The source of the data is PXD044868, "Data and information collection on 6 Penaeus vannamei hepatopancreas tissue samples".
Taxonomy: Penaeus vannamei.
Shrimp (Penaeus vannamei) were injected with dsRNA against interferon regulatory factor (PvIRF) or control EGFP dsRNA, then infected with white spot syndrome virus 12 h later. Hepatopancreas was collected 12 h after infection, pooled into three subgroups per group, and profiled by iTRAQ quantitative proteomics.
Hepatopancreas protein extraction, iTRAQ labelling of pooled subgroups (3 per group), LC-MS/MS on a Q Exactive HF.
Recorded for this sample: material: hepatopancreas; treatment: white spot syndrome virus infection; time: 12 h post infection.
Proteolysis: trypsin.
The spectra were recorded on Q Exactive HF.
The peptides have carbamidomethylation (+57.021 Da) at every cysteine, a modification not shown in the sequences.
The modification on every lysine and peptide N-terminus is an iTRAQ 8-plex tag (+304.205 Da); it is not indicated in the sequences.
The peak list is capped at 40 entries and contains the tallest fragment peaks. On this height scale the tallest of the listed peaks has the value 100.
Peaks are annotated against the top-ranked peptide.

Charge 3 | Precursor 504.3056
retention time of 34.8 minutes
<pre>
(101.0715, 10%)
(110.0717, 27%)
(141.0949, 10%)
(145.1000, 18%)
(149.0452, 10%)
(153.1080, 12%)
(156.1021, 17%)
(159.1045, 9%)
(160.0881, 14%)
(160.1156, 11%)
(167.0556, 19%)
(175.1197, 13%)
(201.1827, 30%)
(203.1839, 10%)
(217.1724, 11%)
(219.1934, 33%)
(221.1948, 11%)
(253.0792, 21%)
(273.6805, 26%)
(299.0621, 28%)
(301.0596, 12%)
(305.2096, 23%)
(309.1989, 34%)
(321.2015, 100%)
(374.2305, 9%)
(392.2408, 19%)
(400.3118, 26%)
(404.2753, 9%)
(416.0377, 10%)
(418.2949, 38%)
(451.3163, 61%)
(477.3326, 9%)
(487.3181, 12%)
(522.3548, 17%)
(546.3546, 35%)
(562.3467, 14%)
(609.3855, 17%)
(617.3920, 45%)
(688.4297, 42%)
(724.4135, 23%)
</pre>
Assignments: {"y1": 451.3163, "y2": 522.3548, "y3": 609.3855, "y4": 724.4135, "b1": 418.2949, "b2": 546.3546, "b3": 617.3920, "b4": 688.4297, "immonium Q": 101.0715, "whole tag": 305.2096}
Interpretation: LQAAVDSAK 0.99
Modifications: only the fixed ones; Chemical formula: C52[13C]14H115N17[15N]2O20; Calculated mass: 1509.8976 Da; Precursor mass error: -1.7 ppm; Cleavages seen: 8 of 8; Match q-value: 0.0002; Order taken from the database: none